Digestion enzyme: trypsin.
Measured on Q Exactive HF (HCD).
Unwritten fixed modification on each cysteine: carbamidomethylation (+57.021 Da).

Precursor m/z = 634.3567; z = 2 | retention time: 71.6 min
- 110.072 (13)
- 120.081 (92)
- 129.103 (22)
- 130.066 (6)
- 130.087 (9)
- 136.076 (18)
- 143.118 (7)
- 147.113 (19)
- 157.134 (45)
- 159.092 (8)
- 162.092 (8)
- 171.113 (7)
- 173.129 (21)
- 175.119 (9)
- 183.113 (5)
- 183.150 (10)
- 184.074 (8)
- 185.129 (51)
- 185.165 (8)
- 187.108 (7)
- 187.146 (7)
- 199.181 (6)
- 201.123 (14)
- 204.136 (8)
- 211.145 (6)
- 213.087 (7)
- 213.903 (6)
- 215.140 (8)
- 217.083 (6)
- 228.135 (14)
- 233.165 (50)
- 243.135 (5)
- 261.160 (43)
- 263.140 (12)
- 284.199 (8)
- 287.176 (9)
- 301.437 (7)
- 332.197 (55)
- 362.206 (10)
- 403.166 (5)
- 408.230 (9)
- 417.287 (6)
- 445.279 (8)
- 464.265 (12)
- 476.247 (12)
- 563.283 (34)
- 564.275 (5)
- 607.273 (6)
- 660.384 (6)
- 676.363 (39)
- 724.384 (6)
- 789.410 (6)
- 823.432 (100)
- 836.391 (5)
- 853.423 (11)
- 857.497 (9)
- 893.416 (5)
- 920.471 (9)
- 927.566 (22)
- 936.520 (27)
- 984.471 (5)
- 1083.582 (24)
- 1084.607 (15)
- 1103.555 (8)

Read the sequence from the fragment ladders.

Precursor m/z = 634.3567, charge = 2+, neutral mass = 1266.699 Da.

Start at 19.018 (water plus a proton) and follow the y series from the C-terminus:
y1 147.113: +128.095 = K
y2 204.136: +57.023 = G
y3 261.160: +57.024 = G
y4 362.206: +101.046 = T
y5 476.247: +114.041 = N
y6 563.283: +87.036 = S
y7 676.363: +113.080 = L/I
y8 823.432: +147.069 = F
y9 936.520: +113.088 = L/I
y10 1083.582: +147.062 = F
Going from the last y ion to the whole peptide (MH+): 184.12 = a mass that would fit A + L/I

Beginning at a proton (1.007), read the b ions from the N-terminus:
b2 185.129: +184.122 = a mass that would fit A + L/I
b3 332.197: +147.068 = F
b4 445.279: +113.082 = L/I

Reading, N- to C-terminus: <gap 184.122>FLFLSNTGGK (unresolved stretches are given as masses). Mass does not tell L from I, so L stands for either.

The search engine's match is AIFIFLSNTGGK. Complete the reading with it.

AI weighs 184.121, for the gap of 184.122.
The peptide's calculated mass is 1266.697 Da.

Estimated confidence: near certain, 99%
Assigned peaks: 823.432 = y8, 120.081 = imm(F), 332.197 = b3, 185.129 = b2, 157.134 = a2, 261.160 = y3, 676.363 = y7, 563.283 = y6, 936.520 = y9, 1083.582 = y10, 129.103 = y1-H2O, 173.129 = int LS-CO, 147.113 = y1, 201.123 = int LS, 476.247 = y5, 362.206 = y4, 130.087 = y1-NH3, 408.230 = int FIF, 445.279 = b4, 204.136 = y2, 187.108 = y2-NH3, 417.287 = a4, 183.113 = int LS-H2O